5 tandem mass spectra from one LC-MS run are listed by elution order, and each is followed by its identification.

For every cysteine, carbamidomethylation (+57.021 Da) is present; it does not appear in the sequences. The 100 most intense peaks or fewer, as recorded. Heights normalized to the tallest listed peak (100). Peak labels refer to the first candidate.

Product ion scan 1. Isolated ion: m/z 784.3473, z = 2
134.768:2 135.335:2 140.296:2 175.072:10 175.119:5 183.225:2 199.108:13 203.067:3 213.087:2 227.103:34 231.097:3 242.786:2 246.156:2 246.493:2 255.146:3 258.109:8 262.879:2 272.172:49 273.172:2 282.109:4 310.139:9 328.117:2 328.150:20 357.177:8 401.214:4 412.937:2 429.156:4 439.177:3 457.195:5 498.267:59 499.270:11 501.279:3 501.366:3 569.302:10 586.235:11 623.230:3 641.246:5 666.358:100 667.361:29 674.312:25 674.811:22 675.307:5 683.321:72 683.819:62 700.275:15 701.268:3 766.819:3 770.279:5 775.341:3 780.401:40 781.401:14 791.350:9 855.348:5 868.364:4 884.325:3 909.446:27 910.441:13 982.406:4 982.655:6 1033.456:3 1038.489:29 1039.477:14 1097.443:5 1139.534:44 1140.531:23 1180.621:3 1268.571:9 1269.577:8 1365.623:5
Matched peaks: y1 +R 175.119 | y2 +P 272.172 | y3 +E 401.214 | y4 +P 498.267 | y5 +A 569.302 | y6 +P 666.358 | y7 +N 780.401 | y8 +E 909.446 | y9 +E 1038.489 | y10 +T 1139.534 | y11 +E 1268.571 | y12 +P 1365.623 | y12(2+) 683.321 | b2 +DS 203.067 | b4 +PE 429.156 | y2-17 255.146 | y12-18(2+) 674.312 | b3-18 282.109 | b6-18 641.246 | b7-18 770.279 | b8-18 884.325 | a2 175.072 | precursor-18(2+) 775.341 | PE-28 internal 199.108 | ET-18 internal 213.087 | PE internal 227.103 | ET internal 231.097 | PET-18 internal 310.139 | PET internal 328.150 | PETE internal 457.195 | PETEE internal 586.235 | PETEEN internal 700.275 | y2+i 273.172 | y4+i 499.270 | y6+i 667.361 | y12-18(2+)+i 674.811 | y12(2+)+i 683.819 | y7+i 781.401 | y10+i 1140.531 | y11+i 1269.577
Call: DSPETEENPAPEPR
P(correct): 0.99
Error: +0.2 ppm | Residues whose order the peaks leave open: D1-S2

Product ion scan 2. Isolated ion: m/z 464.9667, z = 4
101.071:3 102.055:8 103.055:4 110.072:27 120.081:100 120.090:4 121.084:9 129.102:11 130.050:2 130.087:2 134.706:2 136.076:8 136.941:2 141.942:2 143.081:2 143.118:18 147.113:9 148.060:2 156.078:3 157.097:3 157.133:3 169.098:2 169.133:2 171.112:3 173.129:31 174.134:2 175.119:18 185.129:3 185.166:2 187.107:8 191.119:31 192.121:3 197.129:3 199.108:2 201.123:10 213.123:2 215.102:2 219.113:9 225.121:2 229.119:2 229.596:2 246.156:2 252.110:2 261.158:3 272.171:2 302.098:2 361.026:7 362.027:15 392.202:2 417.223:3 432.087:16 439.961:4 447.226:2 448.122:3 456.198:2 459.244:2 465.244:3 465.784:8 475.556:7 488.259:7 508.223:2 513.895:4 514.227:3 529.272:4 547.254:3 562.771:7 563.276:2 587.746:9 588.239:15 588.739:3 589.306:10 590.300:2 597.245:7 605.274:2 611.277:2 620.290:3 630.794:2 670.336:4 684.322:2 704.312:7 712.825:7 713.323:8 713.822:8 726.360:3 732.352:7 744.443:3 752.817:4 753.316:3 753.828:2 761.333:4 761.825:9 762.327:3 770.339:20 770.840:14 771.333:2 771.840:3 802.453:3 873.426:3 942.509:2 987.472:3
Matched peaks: y1 +R 175.119 | y3 +NQ 417.223 | y4 +A 488.259 | y5 +T 589.306 | y6 +H 726.360 | y7 +F 873.426 | y8 +N 987.472 | y9(2+) +H 562.771 | y12(2+) +GEN 712.825 | y12(3+) 475.556 | y13(2+) +N(+0.98) 770.339 | y13(3+) 513.895 | b2 +FA 219.113 | y10-17(2+) 611.277 | y12-17(2+) 704.312 | y13-18(2+) 761.333 | y13-17(2+) 761.825 | a2 191.119 | AV-28 internal 143.118 | AV internal 171.112 | VN(+0.98)-28 internal 187.107 | VN(+0.98) internal 215.102 | NH internal 252.110 | N(+0.98)GE internal 302.098 | imm. Q 101.071 | imm. E 102.055 | imm. H 110.072 | imm. F 120.081 | imm. F+i 121.084 | a2+i 192.121 | y13(3+)+i 514.227 | y9(2+)+i 563.276 | y12(2+)+i 713.323 | y12(2+)+2i 713.822 | y13-17(2+)+i 762.327 | y13(2+)+i 770.840
Call: FAVN(+0.98)GENHNFHTANQR
P(correct): 0.90
Runners-up: FAVNGEN(+0.98)HNFHTANQR (0.10)
The site of the modification is ambiguous.
Error: +1.4 ppm | Residues whose order the peaks leave open: F1-A2, G5-N7, N14-Q15

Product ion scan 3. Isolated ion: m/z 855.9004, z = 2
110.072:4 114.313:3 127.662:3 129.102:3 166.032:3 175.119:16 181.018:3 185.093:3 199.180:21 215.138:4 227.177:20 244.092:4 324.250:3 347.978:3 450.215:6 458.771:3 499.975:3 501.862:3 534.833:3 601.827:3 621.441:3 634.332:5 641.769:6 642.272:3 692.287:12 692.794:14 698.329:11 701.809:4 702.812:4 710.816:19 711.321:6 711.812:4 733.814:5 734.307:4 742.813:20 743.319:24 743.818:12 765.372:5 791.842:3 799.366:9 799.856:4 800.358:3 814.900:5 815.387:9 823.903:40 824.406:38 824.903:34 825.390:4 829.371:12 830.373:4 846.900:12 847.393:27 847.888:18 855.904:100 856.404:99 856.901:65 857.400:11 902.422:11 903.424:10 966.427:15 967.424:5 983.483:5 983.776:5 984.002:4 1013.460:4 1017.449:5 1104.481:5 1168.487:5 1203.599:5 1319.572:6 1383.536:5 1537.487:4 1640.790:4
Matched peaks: y1 +R 175.119 | y3 +M(+15.99)Q 450.215 | y5 +TF 698.329 | y6 +M 829.371 | y7 +H 966.427 | y9 +SD 1168.487 | y10(2+) +N 641.769 | y11(2+) +T 692.287 | y12(2+) +T 742.813 | y13(2+) +L 799.366 | b2 +LL 227.177 | b9 1013.460 | y5-64 634.332 | y6-64 765.372 | y11-64 1319.572 | y12-64(2+) 710.816 | y12-18(2+) 733.814 | a2 199.180 | precursor-64(2+) 823.903 | precursor-18(2+) 846.900 | precursor-17(2+) 847.393 | precursor(2+) 855.904 | LT internal 215.138 | imm. H 110.072 | y10(2+)+i 642.272 | y11(2+)+i 692.794 | y12-64(2+)+i 711.321 | y12(2+)+i 743.319 | y12(2+)+2i 743.818 | precursor-64(2+)+i 824.406 | precursor-64(2+)+2i 824.903 | y6+i 830.373 | precursor-17(2+)+i 847.888 | precursor(2+)+i 856.404 | precursor(2+)+2i 856.901 | precursor(2+)+3i 857.400 | y7+i 967.424
Call: LLTTNSDHMTFM(+15.99)QR
P(correct): 0.99
Error: -0.2 ppm | Residues whose order the peaks leave open: S6-D7, T10-F11, M12-Q13

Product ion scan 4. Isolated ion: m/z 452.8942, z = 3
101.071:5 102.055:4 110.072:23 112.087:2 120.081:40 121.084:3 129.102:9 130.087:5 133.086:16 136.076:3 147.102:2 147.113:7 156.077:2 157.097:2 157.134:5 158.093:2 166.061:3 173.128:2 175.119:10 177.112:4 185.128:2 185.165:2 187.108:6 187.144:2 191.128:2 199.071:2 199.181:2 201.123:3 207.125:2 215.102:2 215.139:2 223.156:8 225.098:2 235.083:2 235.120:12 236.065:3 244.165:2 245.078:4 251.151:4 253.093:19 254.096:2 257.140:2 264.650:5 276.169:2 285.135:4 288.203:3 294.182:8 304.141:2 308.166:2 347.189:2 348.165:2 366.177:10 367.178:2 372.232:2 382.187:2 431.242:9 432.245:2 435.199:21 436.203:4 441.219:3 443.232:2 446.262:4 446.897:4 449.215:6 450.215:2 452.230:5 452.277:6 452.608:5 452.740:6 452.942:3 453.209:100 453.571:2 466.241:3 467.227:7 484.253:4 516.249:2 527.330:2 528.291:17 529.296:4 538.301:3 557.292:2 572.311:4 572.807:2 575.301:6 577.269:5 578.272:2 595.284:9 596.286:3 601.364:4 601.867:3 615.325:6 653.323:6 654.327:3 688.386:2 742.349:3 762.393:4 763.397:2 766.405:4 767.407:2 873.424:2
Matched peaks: y1 +K 147.113 | y2 +F 294.182 | y3 +H 431.242 | y4 +P 528.291 | y4(2+) 264.650 | y5 +S 615.325 | y5(2+) 308.166 | y6 +F 762.393 | b2 +N(+0.98)H 253.093 | b3 +L 366.177 | b4 +T 467.227 | b5 +Q 595.284 | b6 +F 742.349 | y1-18 129.102 | y1-17 130.087 | y2-18 276.169 | y7-17 873.424 | b2-18 235.083 | b2-17 236.065 | b3-18 348.165 | b4-18 449.215 | b5-18 577.269 | a2 225.098 | LT-28 internal 187.144 | PH-28 internal 207.125 | LT internal 215.139 | HL-28 internal 223.156 | PH internal 235.120 | HL internal 251.151 | HF-28 internal 257.140 | HF internal 285.135 | PHF internal 382.187 | imm. Q 101.071 | imm. H 110.072 | imm. F 120.081 | imm. F+i 121.084 | b2+i 254.096 | b3+i 367.178 | y3+i 432.245 | b4-18+i 450.215 | y4+i 529.296 | b5-18+i 578.272 | b5+i 596.286 | y6+i 763.397
Call: N(+0.98)HLTQFSPHFK
P(correct): 0.99
Error: -1.1 ppm | Residues whose order the peaks leave open: N1-H2

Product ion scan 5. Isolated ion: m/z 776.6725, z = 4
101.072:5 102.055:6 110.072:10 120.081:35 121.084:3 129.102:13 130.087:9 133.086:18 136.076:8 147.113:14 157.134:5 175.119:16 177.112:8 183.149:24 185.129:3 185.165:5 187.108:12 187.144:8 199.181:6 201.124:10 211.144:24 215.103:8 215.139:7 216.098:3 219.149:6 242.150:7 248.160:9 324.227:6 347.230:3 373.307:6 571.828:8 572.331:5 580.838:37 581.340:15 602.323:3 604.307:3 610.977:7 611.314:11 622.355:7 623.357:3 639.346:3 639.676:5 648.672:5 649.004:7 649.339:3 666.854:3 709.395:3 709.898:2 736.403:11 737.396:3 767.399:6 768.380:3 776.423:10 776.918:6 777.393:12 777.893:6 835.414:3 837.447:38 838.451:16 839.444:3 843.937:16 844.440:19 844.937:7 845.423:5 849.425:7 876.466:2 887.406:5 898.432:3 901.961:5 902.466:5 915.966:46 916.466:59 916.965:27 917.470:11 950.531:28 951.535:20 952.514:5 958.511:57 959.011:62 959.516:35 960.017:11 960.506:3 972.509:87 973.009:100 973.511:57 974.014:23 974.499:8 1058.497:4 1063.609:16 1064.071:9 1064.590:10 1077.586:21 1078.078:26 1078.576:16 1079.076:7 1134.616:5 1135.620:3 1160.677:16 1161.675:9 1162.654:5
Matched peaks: y1 +K 147.113 | y2 +T 248.160 | y3 +V 347.230 | y5 +FQ 622.355 | y6 +N 736.403 | y7 +T 837.447 | y8 +L 950.531 | y9 +L 1063.609 | y10 +P 1160.677 | y10(2+) 580.838 | y13(2+) +SGI 709.395 | b14(2+) 843.937 | b16(2+) +SG 915.966 | b16(3+) 610.977 | b17(2+) +I 972.509 | b17(3+) 648.672 | b19(2+) +PL 1077.586 | y1-18 129.102 | y1-17 130.087 | y10-18(2+) 571.828 | b14-17(2+) 835.414 | a2 219.149 | IP-28 internal 183.149 | VD-28 internal 187.108 | LT-28 internal 187.144 | VT internal 201.124 | IP internal 211.144 | VD internal 215.103 | LT internal 215.139 | TN internal 216.098 | IPL internal 324.227 | imm. Q 101.072 | imm. H 110.072 | imm. F 120.081 | imm. Y 136.076 | imm. F+i 121.084 | y10-18(2+)+i 572.331 | y10(2+)+i 581.340 | b16(3+)+i 611.314 | y5+i 623.357 | b17(3+)+i 649.004 | b17(3+)+2i 649.339 | y13(2+)+i 709.898 | y7+i 838.451 | b14(2+)+i 844.440 | b14(2+)+2i 844.937 | b16(2+)+i 916.466 | b16(2+)+2i 916.965 | b16(2+)+3i 917.470 | y8+i 951.535 | b17(2+)+i 973.009 | b17(2+)+2i 973.511 | b17(2+)+3i 974.014 | b19(2+)+i 1078.078 | b19(2+)+2i 1078.576 | b19(2+)+3i 1079.076 | y10+i 1161.675
Call: FVHDNYVIRRTAVDSGIPLLTNFQVTK
P(correct): 0.90
Error: -0.2 ppm | Residues whose order the peaks leave open: F1-D14, S15-G16, F23-Q24

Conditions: Sample origin: Homo sapiens. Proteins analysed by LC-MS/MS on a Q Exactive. Sample details: method: Q Exactive, LC-MS/MS. For digestion, trypsin was used. Fragmented by HCD.